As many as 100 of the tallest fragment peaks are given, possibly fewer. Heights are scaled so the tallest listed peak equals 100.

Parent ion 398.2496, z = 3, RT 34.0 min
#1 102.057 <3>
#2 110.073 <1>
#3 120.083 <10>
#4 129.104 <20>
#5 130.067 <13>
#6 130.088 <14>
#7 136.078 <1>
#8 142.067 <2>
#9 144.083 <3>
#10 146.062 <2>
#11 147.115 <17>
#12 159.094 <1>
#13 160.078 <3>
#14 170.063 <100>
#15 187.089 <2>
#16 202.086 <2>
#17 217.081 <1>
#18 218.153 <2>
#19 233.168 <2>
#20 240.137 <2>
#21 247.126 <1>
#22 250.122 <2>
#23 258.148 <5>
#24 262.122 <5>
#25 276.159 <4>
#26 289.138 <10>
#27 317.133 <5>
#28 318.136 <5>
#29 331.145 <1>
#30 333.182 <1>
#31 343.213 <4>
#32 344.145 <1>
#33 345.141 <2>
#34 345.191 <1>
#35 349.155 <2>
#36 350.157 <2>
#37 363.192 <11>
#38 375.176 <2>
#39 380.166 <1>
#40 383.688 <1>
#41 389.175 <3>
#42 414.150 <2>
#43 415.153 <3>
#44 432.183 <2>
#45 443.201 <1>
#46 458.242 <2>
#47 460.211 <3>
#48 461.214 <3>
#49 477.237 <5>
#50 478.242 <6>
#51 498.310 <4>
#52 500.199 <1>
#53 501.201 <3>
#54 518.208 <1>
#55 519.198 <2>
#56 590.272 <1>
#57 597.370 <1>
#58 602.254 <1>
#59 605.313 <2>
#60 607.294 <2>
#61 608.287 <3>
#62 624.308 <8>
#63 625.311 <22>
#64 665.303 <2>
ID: RIIDVAHQIK (strong, 90%)
Modifications: none | Molecular formula: C53H93N17O14 | Calculated mass: 1191.7088 Da | Precursor mass error: +15.2 ppm | Intensity explained: 11% | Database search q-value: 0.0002 | Precursor neutral mass: 1191.727 Da
Fragment ions: 110.073 imm(H) | 130.088 y_1-NH3 | 147.115 y_1 | 498.310 b_4 | 597.370 b_5

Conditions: Conditions of this sample: material: bacterial cells; medium: meat simulation medium; time: exponential growth phase. Digest: trypsin. Measured on Q Exactive HF-X (HCD).